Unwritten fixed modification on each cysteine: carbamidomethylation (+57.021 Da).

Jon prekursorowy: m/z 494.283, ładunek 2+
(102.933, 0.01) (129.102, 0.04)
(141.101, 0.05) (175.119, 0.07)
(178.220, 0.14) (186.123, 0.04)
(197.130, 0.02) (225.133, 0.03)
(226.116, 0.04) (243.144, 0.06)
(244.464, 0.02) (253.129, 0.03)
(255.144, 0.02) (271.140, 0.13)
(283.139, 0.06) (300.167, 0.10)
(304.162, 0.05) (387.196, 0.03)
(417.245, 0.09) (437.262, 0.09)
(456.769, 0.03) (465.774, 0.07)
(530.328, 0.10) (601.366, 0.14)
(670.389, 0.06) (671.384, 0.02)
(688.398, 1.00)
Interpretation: GK[GG]SALLER (prob. 0.99)
Molecular formula: C41H74N14O14 | Bonds covered: 7 of 7 | Source protein: Trafficking protein particle complex subunit 5 (TRAPPC5, Q8IUR0) | Measured neutral mass: 986.551 Da
Fragment annotation:
- y1, 175.119
- b2-NH3, 283.139
- b2, 300.167
- y2, 304.162
- b3, 387.196
- y3, 417.245
- y7-H2O++, 456.769
- y7++, 465.774
- y4, 530.328
- y5, 601.366
- y6-H2O, 670.389
- y6, 688.398

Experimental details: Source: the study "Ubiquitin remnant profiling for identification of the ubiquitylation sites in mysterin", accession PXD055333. The origin of the sample is Homo sapiens. Sample conditions: strain: HEK293T; material: cells; extract: K-ε-GG ubiquitin remnant peptide enrichment. Digestion protease: trypsin. The fragmentation method was HCD, and the measurements were made on Orbitrap Fusion Lumos.